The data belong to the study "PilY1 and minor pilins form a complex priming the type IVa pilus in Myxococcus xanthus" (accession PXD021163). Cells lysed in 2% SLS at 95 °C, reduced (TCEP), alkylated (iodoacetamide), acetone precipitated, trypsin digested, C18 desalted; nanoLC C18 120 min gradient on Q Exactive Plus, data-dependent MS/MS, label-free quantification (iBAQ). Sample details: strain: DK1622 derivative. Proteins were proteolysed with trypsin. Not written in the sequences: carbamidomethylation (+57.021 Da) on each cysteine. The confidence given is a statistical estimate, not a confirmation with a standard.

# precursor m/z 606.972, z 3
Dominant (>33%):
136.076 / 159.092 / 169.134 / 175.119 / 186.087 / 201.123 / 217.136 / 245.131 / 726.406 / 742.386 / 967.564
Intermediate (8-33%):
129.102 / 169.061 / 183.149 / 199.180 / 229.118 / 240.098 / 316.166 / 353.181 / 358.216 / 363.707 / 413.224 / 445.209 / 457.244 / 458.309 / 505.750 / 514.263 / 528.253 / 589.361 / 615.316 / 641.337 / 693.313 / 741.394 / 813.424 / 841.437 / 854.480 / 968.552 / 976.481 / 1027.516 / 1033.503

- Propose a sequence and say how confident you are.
  1. DLPFAELGYATLDTHR (prob. 0.99)

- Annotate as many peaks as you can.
  136.08	imm. Y
175.12	y1
201.12	a2
229.12	b2
316.17	internal-PFA
413.22	y3
445.21	internal-PFAE
528.25	y4
615.32	internal-PFAELG
641.34	y5
742.39	y6
813.42	y7
976.48	y8
1033.50	y9
Likely interfering peptide: LMLINAVYFK (2+), giving b2 245.13, b3 358.22, y3 457.24, y6 741.39, y7 854.48, y8 967.56